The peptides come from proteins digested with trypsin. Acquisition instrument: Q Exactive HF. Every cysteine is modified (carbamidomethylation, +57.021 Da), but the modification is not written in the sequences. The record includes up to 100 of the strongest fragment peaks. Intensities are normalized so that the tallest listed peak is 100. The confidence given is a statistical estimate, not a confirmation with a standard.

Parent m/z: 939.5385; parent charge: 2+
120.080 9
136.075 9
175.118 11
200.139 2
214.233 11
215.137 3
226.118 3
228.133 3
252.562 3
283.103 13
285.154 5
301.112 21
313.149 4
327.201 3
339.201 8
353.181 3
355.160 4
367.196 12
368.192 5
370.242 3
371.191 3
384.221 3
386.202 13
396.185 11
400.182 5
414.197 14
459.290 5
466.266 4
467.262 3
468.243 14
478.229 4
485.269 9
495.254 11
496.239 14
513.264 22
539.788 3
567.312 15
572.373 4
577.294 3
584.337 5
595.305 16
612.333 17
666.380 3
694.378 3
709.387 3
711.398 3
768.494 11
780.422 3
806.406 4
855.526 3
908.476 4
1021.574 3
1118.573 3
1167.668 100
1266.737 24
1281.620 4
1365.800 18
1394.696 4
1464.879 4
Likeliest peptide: EGNLVVVPSQSPVLAQLK
ID confidence: 0.99
Elemental formula: C84H144N22O26
Theoretical neutral mass: 1877.0622 Da
Precursor error: +0.1 ppm
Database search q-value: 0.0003
Fragment ions: internal-NL-CO at 200.139, internal-NL at 228.133, b3-H2O at 283.103, internal-GNL at 285.154, b3 at 301.112, internal-PSQ at 313.149, internal-NLV at 327.201, y3-H2O at 370.242, internal-GNLV at 384.221, a4 at 386.202, b4-H2O at 396.185, internal-PSQS at 400.182, b4 at 414.197, y4 at 459.290, a5 at 485.269, b5-H2O at 495.254, b5-NH3 at 496.239, b5 at 513.264, y5 at 572.373, y11²⁺ at 584.337, b6-NH3 at 595.305, b6 at 612.333, b7-NH3 at 694.378, b7 at 711.398, y7 at 768.494, y8 at 855.526, y11 at 1167.668, y12 at 1266.737, y13 at 1365.800, y14 at 1464.879